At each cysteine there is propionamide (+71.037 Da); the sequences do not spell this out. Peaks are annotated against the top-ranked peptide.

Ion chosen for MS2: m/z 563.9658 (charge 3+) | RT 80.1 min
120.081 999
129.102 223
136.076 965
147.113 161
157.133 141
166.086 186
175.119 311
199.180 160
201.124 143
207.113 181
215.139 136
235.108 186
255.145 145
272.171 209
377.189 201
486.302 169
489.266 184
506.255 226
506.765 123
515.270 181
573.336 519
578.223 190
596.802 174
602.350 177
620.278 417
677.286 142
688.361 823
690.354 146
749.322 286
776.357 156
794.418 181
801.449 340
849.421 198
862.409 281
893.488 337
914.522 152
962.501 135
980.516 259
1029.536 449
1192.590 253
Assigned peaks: 136.076: immonium Y, 688.361: y6, 573.336: y5, 801.449: y7, 175.119: y1, 272.171: y2, 578.223: b5, 486.302: y4, 776.357: b7, 914.522: y8, 255.145: y2-NH3, 677.286: b6
Likeliest peptide: DGQNYVVLLDSTLPR [almost certain]
Molecular formula: C74H120N20O25 | Calculated monoisotopic mass: 1688.8733 Da | Mass error: +1.3 ppm | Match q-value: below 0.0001 | Protein's organism: Bos taurus | Neutral mass: 1688.876 Da | Residues the ladder does not order: D1-Y5, T12-L13

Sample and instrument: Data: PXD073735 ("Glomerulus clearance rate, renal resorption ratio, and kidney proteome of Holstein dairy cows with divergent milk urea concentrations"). Biological source: Bos taurus. Sample details: strain: German Holstein; material: kidney cortex and medulla; medium: total mixed ration, 15% crude protein. Proteins were proteolysed with trypsin. Source instrument: Q Exactive HF.